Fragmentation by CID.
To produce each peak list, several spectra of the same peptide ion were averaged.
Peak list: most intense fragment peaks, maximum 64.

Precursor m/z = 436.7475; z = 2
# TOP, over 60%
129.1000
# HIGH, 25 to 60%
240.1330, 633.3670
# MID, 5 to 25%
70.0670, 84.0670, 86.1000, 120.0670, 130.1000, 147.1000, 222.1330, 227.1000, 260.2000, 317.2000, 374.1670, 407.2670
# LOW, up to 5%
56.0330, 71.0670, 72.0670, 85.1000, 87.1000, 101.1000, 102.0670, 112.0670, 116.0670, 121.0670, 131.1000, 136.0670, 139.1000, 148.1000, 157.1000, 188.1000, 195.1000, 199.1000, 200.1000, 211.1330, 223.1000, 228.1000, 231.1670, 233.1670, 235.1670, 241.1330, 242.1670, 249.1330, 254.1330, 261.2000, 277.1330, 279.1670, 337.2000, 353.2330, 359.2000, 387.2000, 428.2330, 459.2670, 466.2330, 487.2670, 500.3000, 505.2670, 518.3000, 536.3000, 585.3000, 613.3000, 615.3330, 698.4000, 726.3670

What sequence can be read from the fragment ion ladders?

The precursor sits at m/z 436.7475 with charge 2+, so the neutral mass is 871.480 Da.

y ladder (C-terminus first), start = water + proton (19.018):
y2 260.2000: +241.1822 = perhaps K + L/I (order unknown)
y3 407.2670: +147.0670 = F
y4 536.3000: +129.0330 = E
y5 633.3670: +97.0670 = P
Last y ion to MH+: 239.12 = a gap of unknown composition

We read the b series from the N-terminus, starting from a proton (1.007):
b 240.1330: +239.1257 = a gap of unknown composition
b 337.2000: +97.0670 = P
b 466.2330: +129.0330 = E
b 613.3000: +147.0670 = F
b 726.3670: +113.0670 = L/I
Interval from the last b ion to the full peptide (MH+ less H2O): 128.11 = K

Putting the steps together: <239.1257>PEFLK. This is not a full sequence. L = Leu or Ile.

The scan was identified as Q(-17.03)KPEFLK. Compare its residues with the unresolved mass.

Q(-17.03)K weighs 239.127, for the gap of 239.1257.
Whole peptide: calculated 871.480 Da, measured 871.480.

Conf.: 99%
Fragment ions: 129.1000 -> y1-18, 633.3670 -> y5, 240.1330 -> b2, 374.1670 -> int. PEF, 70.0670 -> immonium P, 407.2670 -> y3, 260.2000 -> y2, 241.1330 -> b2 iso1, 536.3000 -> y4, 613.3000 -> b5, 726.3670 -> b6, 223.1000 -> b2-17, 466.2330 -> b4, 337.2000 -> b3, 585.3000 -> a5, 518.3000 -> y4-18, 698.4000 -> a6, 261.2000 -> y2 iso1, 428.2330 -> precursor-17(2+), 615.3330 -> y5-18